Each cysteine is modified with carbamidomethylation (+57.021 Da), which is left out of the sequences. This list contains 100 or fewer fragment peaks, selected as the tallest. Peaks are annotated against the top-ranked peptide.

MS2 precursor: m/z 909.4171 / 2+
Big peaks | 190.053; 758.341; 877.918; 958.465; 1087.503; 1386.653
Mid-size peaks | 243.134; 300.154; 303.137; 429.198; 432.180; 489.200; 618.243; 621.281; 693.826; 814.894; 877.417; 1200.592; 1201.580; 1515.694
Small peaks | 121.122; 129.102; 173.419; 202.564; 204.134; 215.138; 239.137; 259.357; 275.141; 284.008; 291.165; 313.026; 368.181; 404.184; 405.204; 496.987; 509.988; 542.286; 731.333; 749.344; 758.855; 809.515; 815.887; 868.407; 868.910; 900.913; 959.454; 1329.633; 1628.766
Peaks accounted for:
204.134  y2 +GK
291.165  y3 +S
405.204  y4 +N
621.281  y6 +SE
758.341  y7 +H
958.465  y9 +SL
1087.503  y10 +E
1200.592  y11 +I
1329.633  y12 +E
1386.653  y13 +G
693.826  y13++
1515.694  y14 +E
1628.766  y15 +I
814.894  y15++
190.053  b1 +(+42.01)-M(+15.99)
303.137  b2 +I
432.180  b3 +E
489.200  b4 +G
618.243  b5 +E
731.333  b6 +I
129.102  y1-H2O
749.344  y14-H2O++
239.137  b2-CH4SO
368.181  b3-CH4SO
275.141  a2
404.184  a3
877.417  parent-CH4SO++
900.913  parent-NH3++
215.138  int(IE-CO)
243.134  int(IE)
300.154  int(IEG)
429.198  int(IEGE)
877.918  parent-CH4SO++ 13C
Leading candidate: (+42.01)-M(+15.99)IEGEIESLHSENSGK
Posterior probability: 0.99
Competing matches: -
Precursor mass error: +2.6 ppm; Share of listed intensity explained: 88%; Bond coverage: 12 of 15; Species: Homo sapiens; Order taken from the database: S8-L9, S11-E12, G15-K16

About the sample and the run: Sample organism: Homo sapiens. Fragmentation used: HCD.